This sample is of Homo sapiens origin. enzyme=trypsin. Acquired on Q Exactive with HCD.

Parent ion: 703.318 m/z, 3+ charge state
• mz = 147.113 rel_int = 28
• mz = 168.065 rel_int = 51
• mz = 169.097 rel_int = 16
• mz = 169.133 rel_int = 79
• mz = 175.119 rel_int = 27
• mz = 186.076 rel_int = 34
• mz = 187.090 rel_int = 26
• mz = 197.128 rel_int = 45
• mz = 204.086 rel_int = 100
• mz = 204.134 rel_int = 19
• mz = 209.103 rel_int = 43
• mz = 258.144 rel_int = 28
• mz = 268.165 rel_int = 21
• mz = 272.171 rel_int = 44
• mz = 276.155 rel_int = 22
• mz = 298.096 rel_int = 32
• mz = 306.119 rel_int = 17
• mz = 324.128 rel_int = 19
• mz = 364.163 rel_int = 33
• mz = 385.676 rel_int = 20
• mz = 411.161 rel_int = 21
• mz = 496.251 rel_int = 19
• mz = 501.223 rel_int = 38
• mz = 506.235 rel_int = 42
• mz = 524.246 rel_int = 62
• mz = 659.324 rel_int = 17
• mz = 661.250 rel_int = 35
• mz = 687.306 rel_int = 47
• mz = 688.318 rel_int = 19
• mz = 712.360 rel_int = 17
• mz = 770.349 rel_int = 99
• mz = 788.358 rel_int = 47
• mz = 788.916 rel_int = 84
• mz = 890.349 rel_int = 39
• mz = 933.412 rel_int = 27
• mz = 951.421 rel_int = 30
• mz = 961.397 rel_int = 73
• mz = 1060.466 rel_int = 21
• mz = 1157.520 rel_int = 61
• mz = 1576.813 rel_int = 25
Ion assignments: 147.113 (y1); 169.133 (internal-PV-CO); 197.128 (internal-PV); 204.134 (y2); 209.103 (b2); 268.165 (internal-PVA); 298.096 (internal-C[+57.0215]H); 306.119 (b3-H2O); 324.128 (b3); 364.163 (y3); 385.676 (b7-H2O^2); 411.161 (b4); 496.251 (a5); 501.223 (y4); 506.235 (b5-H2O); 524.246 (b5); 661.250 (y5); 687.306 (b6); 770.349 (b7-H2O); 788.358 (b7); 890.349 (y7); 933.412 (b8-H2O); 951.421 (b8); 961.397 (y8); 1060.466 (y9); 1157.520 (y10)
Proposed sequence: HADSLYTYPVATQC[+57.0215]HC[+57.0215]GK, 0.99
Formula: C90H134N26O29S2
Calculated monoisotopic mass: 2106.9251 Da
Explained intensity: 67%
Bond coverage: 15 of 17
Specificity: one end was not made by the enzyme
Order not shown by the fragments: H1-A2, T12-Q13